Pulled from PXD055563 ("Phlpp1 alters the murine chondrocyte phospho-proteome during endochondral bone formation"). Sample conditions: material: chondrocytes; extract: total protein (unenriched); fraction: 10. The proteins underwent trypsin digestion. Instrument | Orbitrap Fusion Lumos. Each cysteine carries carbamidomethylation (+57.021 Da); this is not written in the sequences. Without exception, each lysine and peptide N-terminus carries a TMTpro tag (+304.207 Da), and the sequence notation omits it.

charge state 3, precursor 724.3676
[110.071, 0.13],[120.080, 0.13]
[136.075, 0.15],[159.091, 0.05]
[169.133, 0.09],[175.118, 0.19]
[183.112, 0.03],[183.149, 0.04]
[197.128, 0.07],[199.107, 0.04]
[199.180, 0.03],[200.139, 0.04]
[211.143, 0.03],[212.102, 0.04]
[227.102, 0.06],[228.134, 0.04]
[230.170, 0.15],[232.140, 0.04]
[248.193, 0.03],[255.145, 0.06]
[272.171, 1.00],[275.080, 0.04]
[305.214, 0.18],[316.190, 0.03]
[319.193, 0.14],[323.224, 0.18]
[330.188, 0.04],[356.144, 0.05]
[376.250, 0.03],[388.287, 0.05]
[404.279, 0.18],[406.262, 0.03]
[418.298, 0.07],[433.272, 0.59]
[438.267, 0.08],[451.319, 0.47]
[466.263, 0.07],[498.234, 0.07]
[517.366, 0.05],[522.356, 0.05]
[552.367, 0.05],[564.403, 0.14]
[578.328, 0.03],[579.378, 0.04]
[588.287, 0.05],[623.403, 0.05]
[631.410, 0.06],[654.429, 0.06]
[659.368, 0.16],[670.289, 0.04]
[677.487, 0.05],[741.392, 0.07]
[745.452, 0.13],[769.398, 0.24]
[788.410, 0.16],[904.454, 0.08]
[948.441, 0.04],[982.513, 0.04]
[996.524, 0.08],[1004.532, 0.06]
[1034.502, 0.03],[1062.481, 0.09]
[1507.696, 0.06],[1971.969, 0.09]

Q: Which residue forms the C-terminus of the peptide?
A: It is arginine (R).

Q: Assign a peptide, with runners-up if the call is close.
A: {"QPEECNLNLPVWDPR": "confident"}

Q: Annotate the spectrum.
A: imm. W (159.091); y1 (175.118); y2-NH3 (255.145); y2 (272.171); whole tag (305.214); internal PEE (356.144); b1 (433.272); internal LNLP (438.267); internal PVWD (498.234); b3 (659.368); y6 (769.398); b4 (788.410); b5 (948.441); y8 (996.524); b6 (1062.481)

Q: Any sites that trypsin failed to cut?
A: Zero.

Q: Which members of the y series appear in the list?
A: y1, y2, y6 and y8.